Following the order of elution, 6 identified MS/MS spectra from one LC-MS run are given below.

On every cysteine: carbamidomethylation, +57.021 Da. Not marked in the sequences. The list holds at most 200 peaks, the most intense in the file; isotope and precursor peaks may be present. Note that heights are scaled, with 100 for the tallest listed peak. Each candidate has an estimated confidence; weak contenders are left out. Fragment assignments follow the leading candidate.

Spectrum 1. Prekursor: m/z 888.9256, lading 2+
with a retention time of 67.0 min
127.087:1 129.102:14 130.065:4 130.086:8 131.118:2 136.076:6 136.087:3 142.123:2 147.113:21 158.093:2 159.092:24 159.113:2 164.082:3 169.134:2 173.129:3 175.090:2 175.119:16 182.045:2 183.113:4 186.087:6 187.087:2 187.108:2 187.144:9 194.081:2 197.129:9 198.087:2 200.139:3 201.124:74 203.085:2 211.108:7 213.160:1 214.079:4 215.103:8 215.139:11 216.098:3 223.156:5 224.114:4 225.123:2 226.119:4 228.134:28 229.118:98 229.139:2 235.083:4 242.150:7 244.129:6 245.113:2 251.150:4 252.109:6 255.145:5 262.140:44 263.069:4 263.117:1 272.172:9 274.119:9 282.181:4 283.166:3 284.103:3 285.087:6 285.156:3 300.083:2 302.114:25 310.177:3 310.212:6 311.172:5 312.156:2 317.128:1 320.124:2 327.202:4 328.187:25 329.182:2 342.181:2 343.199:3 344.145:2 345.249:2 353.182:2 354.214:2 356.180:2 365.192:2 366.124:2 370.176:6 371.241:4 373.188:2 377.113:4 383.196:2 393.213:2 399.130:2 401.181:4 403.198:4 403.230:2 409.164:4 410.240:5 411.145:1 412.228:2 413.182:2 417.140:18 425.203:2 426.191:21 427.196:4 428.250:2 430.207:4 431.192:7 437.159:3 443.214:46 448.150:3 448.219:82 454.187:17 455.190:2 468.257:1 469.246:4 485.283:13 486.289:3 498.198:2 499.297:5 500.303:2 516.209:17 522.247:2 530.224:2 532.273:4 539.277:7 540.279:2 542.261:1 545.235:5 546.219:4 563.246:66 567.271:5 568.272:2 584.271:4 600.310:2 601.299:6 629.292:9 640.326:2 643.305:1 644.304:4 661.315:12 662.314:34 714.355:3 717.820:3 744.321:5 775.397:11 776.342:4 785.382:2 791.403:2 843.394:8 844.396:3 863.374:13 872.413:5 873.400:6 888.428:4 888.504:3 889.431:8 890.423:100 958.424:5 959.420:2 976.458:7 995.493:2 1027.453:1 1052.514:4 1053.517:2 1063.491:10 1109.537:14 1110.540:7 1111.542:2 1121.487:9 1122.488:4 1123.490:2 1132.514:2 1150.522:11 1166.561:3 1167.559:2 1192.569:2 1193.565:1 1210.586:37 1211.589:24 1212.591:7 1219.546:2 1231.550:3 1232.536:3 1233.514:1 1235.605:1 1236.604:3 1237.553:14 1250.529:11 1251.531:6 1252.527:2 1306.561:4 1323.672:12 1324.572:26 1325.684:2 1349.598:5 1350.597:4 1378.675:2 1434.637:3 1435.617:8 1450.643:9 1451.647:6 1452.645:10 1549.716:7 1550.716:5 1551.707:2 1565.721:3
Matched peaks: 175.12: y1 +R | 371.24: y3 +PV | 485.28: y4 +N | 600.31: y5 +D | 714.36: y6 +N | 843.39: y7 +E | 958.42: y8 +D | 1121.49: y9 +Y | 1250.53: y10 +E | 1349.60: y11 +V | 1450.64: y12 +T | 1549.72: y13 +V | 228.13: b2 +VQ | 327.20: b3 +V | 428.25: b4 +T | 1063.49: b9 | 158.09: y1-NH3 | 354.21: y3-NH3 | 468.26: y4-NH3 | 1233.51: y10-NH3 | 211.11: b2-NH3 | 310.18: b3-NH3 | 410.24: b4-H2O | 200.14: a2 | 136.08: Imm-Y | 229.14: b2 iso1 | 486.29: y4 iso1 | 844.40: y7 iso1 | 959.42: y8 iso1 | 1122.49: y9 iso1 | 1123.49: y9 iso2 | 1251.53: y10 iso1 | 1252.53: y10 iso2 | 1350.60: y11 iso1 | 1451.65: y12 iso1 | 1452.65: y12 iso2 | 1550.72: y13 iso1 | 1551.71: y13 iso2
ID: VQVTVEYDENDNPVR 90%
Calculated monoisotopic mass: 1775.8326 Da

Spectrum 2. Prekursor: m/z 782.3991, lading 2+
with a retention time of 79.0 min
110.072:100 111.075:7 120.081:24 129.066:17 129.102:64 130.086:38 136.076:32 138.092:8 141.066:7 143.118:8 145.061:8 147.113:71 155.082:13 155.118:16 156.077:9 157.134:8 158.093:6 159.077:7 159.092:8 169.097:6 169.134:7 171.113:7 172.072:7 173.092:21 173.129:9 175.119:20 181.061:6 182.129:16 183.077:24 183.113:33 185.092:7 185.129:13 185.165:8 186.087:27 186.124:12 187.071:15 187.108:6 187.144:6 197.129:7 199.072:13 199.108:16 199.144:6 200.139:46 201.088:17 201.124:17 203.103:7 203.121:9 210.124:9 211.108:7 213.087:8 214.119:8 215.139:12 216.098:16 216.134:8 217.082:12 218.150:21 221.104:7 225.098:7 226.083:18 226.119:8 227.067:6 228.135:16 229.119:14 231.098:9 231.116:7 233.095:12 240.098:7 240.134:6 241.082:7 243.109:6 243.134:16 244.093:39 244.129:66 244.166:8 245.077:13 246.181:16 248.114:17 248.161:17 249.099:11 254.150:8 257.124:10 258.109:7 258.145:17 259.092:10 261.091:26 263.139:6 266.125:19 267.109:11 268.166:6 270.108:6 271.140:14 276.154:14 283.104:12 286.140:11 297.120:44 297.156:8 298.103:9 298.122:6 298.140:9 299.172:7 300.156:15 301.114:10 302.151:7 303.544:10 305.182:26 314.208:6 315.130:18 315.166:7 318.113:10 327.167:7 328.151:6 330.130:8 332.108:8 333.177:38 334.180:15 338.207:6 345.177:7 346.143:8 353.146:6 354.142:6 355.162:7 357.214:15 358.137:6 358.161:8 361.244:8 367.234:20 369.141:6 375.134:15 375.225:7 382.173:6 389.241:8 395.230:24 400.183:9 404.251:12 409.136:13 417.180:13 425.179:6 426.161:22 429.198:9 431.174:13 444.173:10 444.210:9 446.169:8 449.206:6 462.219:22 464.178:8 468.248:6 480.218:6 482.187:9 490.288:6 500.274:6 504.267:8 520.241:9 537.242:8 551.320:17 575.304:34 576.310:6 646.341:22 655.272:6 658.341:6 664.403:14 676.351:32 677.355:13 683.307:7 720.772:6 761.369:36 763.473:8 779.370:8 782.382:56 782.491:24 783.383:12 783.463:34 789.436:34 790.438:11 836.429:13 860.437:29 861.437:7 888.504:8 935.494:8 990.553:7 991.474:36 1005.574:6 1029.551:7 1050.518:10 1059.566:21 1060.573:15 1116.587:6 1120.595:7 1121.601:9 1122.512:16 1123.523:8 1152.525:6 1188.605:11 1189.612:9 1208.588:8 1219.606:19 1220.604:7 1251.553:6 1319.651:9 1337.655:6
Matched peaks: 147.11: y1 +K | 248.16: y2 +T | 305.18: y3 +G | 404.25: y4 +V | 551.32: y5 +F | 664.40: y6 +L | 763.47: y7 +V | 1005.57: y10 +GGQ | 1120.60: y11 +D | 228.14: b2 +QV | 315.17: b3 +S | 444.21: b4 +E | 129.10: y1-H2O | 130.09: y1-NH3 | 1319.65: y13-NH3 | 210.12: b2-H2O | 211.11: b2-NH3 | 297.16: b3-H2O | 298.14: b3-NH3 | 655.27: b7-H2O | 200.14: a2 | 120.08: Imm-F | 1121.60: y11 iso1
ID: QVSEDGGQVLFVGTK 90% / SGVMEGNVITAEEVK isolated at M+1 5%
Calculated monoisotopic mass: 1562.7940 Da
Taxon: Staphylococcus aureus
Further peaks fit a co-eluting peptide: EANEMMVDALEDAK, charge 2, m/z 783.34; its peaks: 201.09: b2 | 218.15: y2 | 315.13: b3 | 333.18: y3 | 444.17: b4 | 462.22: y4 | 575.30: y5 | 646.34: y6 | 761.37: y7 | 860.44: y8 | 991.47: y9 | 1122.51: y10 | 1251.55: y11

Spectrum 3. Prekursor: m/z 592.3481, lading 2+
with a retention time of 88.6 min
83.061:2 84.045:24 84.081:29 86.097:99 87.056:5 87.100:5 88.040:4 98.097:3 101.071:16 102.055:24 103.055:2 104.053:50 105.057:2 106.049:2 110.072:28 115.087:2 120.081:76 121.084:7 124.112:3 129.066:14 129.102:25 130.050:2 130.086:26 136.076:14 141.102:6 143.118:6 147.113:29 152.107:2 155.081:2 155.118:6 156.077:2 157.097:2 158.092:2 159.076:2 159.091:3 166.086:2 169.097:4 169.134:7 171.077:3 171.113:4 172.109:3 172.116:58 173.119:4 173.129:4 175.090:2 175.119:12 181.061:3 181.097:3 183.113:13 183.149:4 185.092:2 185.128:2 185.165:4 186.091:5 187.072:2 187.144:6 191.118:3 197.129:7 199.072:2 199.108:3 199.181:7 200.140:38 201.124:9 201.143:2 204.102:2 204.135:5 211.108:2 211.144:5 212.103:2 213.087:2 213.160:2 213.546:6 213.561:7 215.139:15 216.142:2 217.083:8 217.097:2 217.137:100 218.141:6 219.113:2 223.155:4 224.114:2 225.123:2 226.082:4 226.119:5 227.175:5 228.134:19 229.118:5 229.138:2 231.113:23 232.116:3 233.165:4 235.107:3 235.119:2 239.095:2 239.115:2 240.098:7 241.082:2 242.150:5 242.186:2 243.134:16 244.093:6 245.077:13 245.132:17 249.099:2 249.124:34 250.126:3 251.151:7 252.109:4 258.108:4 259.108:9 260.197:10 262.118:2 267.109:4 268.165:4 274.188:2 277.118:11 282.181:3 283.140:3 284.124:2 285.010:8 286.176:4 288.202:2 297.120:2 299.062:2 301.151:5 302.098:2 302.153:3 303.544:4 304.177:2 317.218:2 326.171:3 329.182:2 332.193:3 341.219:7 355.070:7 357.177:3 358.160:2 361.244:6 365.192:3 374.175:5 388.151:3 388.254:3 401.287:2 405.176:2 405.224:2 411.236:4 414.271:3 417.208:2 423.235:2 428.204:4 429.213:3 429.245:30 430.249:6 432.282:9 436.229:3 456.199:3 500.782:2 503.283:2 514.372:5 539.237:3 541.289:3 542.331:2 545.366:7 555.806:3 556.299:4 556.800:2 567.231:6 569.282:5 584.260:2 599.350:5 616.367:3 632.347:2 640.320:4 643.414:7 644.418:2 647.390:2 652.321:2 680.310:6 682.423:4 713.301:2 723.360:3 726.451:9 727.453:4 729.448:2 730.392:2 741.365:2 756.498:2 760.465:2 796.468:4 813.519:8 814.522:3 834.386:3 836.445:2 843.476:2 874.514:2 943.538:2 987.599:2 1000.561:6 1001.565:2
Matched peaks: 147.11: y1 +K | 204.14: y2 +G | 332.19: y4 +GA | 429.25: y5 +P | 542.33: y6 +L | 599.35: y7 +G | 730.39: y8 +M | 843.48: y9 +L | 228.13: b2 +NI | 341.22: b3 +I | 129.10: y1-H2O | 130.09: y1-NH3 | 211.11: b2-NH3 | 87.06: a1 | 200.14: a2 | 226.12: internal PGA | 268.17: internal GLP | 283.14: internal PGAG | 302.15: internal LMG | 84.08: Imm-K-NH3 | 86.10: Imm-L/I | 104.05: Imm-M | 87.10: Imm-L/I iso1 | 105.06: Imm-M iso1 | 201.14: a2 iso1 | 229.14: b2 iso1 | 430.25: y5 iso1
ID: NIILMGLPGAGK 99%
Calculated monoisotopic mass: 1182.6795 Da
Taxon: Staphylococcus aureus
Further peaks fit a co-eluting peptide: MLEFEQGFNHLATLK, charge 3, m/z 593.30; its peaks: 245.13: b2 | 260.20: y2 | 361.24: y3 | 374.18: b3 | 432.28: y4 | 545.37: y5 | 682.42: y6 | 796.47: y7 | 943.54: y8 | 1000.56: y9

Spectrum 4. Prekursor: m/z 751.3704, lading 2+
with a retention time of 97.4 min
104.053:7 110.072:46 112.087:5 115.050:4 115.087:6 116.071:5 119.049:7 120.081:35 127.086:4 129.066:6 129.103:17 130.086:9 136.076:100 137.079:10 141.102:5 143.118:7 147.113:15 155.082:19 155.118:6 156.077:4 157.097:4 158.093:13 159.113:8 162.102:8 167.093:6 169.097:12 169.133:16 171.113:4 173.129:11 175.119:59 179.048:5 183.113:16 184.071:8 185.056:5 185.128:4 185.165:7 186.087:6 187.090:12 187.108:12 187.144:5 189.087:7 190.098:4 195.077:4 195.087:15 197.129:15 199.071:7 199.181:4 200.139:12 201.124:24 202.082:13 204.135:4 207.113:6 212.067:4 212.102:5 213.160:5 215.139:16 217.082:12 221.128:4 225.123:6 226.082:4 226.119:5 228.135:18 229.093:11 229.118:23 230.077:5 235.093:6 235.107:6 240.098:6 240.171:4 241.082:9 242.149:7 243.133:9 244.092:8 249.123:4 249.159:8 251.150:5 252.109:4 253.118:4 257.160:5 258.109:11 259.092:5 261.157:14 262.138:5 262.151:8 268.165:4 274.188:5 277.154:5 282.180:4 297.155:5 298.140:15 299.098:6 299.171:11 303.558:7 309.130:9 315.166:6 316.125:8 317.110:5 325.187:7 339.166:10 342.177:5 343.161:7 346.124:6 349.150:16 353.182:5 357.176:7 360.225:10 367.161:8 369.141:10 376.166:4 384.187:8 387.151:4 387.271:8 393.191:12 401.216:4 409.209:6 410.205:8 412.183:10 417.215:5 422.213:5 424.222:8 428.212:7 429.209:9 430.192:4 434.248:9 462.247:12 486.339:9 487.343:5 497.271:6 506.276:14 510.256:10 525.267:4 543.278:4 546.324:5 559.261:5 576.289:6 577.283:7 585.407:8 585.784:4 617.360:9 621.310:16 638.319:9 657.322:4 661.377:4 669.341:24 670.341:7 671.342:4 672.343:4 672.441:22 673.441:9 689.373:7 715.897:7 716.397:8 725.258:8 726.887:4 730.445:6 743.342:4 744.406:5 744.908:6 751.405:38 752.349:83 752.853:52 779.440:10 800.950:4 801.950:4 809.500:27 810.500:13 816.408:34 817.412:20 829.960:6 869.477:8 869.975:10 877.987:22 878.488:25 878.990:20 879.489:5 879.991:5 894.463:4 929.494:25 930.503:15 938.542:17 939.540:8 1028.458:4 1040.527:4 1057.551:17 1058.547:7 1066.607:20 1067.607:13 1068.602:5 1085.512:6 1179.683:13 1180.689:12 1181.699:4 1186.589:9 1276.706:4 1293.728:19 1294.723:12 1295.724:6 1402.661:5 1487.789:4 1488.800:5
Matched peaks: 175.12: y1 +R | 262.15: y2 +S | 393.19: y3 +M | 506.28: y4 +L | 669.34: y5 +Y | 816.41: y6 +F | 929.49: y7 +L | 1057.55: y8 +Q | 1186.59: y9 +E | 1402.66: y11 +SE | 187.11: b2 +VS | 158.09: y1-NH3 | 376.17: y3-NH3 | 1040.53: y8-NH3 | 169.10: b2-H2O | 298.14: b3-H2O | 159.11: a2 | 346.12: internal SEE | 369.14: internal EEQ-H2O | 387.15: internal EEQ | 424.22: internal LFY | 104.05: Imm-M | 112.09: Imm-R-NH3 | 120.08: Imm-F | 136.08: Imm-Y | 137.08: Imm-Y iso1 | 670.34: y5 iso1 | 671.34: y5 iso2 | 817.41: y6 iso1 | 930.50: y7 iso1 | 1058.55: y8 iso1
ID: VSEEQLFYLMSR 99%
Calculated monoisotopic mass: 1500.7283 Da
Taxon: Staphylococcus aureus
Further peaks fit a co-eluting peptide: LSNNIEINAYIPGIGHNLQEHSVVLVR, charge 4, m/z 750.65; its peaks: 201.12: b2 | 274.19: y2 | 315.17: b3 | 387.27: y3 | 429.21: b4 | 486.34: y4 | 585.41: y5 | 672.44: y6 | 809.50: y7 | 938.54: y8 | 1066.61: y9 | 1179.68: y10 | 1293.73: y11

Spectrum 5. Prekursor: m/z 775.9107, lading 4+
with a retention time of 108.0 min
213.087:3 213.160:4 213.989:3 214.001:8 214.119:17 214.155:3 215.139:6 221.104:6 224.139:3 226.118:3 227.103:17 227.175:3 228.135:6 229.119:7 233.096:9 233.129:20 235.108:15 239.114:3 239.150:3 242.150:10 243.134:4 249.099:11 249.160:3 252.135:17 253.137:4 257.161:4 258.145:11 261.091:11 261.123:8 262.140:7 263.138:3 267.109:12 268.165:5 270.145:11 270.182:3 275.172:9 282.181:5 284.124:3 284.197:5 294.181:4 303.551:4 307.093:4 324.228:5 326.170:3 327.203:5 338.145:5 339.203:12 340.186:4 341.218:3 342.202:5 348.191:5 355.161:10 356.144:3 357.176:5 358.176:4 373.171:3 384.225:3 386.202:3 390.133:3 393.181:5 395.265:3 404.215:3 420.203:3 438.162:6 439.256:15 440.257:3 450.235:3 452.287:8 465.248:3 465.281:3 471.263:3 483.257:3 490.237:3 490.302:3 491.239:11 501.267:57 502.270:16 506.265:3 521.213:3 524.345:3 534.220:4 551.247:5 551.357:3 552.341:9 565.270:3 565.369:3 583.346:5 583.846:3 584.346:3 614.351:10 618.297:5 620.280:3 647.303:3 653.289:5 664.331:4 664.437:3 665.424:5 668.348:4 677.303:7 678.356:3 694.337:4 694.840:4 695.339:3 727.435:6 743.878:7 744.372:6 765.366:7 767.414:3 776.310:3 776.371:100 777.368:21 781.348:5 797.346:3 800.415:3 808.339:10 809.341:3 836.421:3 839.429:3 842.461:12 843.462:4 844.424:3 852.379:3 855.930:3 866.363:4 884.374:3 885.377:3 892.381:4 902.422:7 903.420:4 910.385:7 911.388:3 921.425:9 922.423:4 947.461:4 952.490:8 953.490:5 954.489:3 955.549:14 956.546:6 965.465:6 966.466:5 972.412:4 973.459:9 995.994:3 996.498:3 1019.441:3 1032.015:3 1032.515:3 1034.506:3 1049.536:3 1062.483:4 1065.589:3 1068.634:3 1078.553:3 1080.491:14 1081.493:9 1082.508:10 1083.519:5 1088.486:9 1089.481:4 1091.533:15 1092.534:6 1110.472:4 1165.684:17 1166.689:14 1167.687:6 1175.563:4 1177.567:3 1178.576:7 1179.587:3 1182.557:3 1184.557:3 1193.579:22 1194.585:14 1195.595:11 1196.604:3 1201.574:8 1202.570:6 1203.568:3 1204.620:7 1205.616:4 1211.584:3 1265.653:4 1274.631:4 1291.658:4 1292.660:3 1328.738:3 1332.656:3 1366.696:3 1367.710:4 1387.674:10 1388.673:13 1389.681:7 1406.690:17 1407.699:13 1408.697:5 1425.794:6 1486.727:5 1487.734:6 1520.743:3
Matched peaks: 275.17: y2 +QK | 404.22: y3 +E | 501.27: y4 +P | 614.35: y5 +L | 727.44: y6 +L | 842.46: y7 +D | 955.55: y8 +I | 1068.63: y9 +I | 1165.68: y10 +P | 583.35: y10++ | 1328.74: y11 +Y | 1425.79: y12 +P | 214.12: b2 +NV | 327.20: b3 +L | 384.23: b4 +G | 1049.54: b11 | 1178.58: b12 +E | 1291.66: b13 +L | 1406.69: b14 +D | 257.16: y2-H2O | 258.15: y2-NH3 | 386.20: y3-H2O | 483.26: y4-H2O | 1274.63: b13-NH3 | 1388.67: b14-H2O | 694.84: b14-H2O++ | 1486.73: b15-NH3 | 252.14: internal PAT-H2O | 270.15: internal PAT | 270.18: internal VLG | 284.12: internal DPA | 284.20: internal LGL | 324.23: internal PII | 326.17: internal LDP | 340.19: internal LPE | 342.20: internal IID | 355.16: internal PEQ | 357.18: internal GLEG | 358.18: internal PYP | 439.26: internal PIID | 471.26: internal PYPI | 552.34: internal PIIDL | 584.35: internal PYPII | 665.42: internal PIIDLL | 253.14: internal PAT-H2O iso1 | 440.26: internal PIID iso1 | 502.27: y4 iso1 | 583.85: y10++ iso1 | 695.34: b14-H2O++ iso1 | 843.46: y7 iso1 | 956.55: y8 iso1 | 1166.69: y10 iso1 | 1167.69: y10 iso2 | 1179.59: b12 iso1 | 1292.66: b13 iso1 | 1389.68: b14-H2O iso1 | 1407.70: b14 iso1 | 1408.70: b14 iso2 | 1487.73: b15-NH3 iso1
ID: NVLGLEGAHSAELDPATPYPIIDLLPEQK 90%
Calculated monoisotopic mass: 3099.6128 Da
Taxon: Staphylococcus aureus
Further peaks fit a co-eluting peptide: EHASNVGISTHLETAAGFLMDK, charge 3, m/z 776.72; its peaks: 262.14: y2 | 267.11: b2 | 338.15: b3 | 393.18: y3 | 506.27: y4 | 1195.60: y11 | 1332.66: y12 | 1520.74: y14

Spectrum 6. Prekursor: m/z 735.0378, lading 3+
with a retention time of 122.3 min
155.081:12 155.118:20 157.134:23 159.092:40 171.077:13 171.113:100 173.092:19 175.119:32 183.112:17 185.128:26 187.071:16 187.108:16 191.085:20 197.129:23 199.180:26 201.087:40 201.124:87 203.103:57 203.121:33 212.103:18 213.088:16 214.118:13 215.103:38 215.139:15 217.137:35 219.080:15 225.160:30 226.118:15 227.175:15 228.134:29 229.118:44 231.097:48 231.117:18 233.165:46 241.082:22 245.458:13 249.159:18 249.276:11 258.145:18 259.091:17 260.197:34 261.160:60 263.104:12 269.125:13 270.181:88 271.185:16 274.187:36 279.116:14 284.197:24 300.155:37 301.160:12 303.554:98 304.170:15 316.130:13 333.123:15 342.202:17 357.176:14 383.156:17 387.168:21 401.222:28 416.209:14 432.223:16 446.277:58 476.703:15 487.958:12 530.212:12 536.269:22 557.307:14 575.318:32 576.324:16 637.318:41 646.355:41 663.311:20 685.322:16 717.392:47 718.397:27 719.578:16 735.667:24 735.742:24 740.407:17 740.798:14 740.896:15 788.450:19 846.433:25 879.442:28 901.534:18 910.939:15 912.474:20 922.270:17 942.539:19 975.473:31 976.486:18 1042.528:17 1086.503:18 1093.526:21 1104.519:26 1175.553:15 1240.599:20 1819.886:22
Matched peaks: 260.20: y2 +IK | 446.28: y3 +W | 575.32: y4 +E | 646.36: y5 +A | 717.39: y6 +A | 846.43: y7 +E | 975.47: y8 +E | 1104.52: y9 +E | 1175.55: y10 +A | 171.11: b2 +AV | 270.18: b3 +V | 401.22: b4 +M | 557.31: y4-H2O | 1086.50: y9-H2O | 228.13: internal IGG | 300.16: internal IGE | 357.18: internal GEIG | 387.17: internal AEW | 159.09: Imm-W | 271.19: b3 iso1 | 301.16: internal IGE iso1 | 576.32: y4 iso1 | 718.40: y6 iso1
ID: AVVMIGEIGGTAEEEAAEWIK 99%
Calculated monoisotopic mass: 2202.0878 Da
Taxon: Staphylococcus aureus

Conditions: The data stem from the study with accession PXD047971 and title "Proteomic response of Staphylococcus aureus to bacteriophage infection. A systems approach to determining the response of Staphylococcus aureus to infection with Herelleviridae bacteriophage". organism=Staphylococcus aureus. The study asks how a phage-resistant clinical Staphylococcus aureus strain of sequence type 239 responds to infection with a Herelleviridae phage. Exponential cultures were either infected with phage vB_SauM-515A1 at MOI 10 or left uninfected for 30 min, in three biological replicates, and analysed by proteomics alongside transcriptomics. Sample details: strain: SA191REV (sequence type 239); material: cells; medium: LB. Proteolysis was carried out with trypsin. Note that the instrument was Q Exactive HF.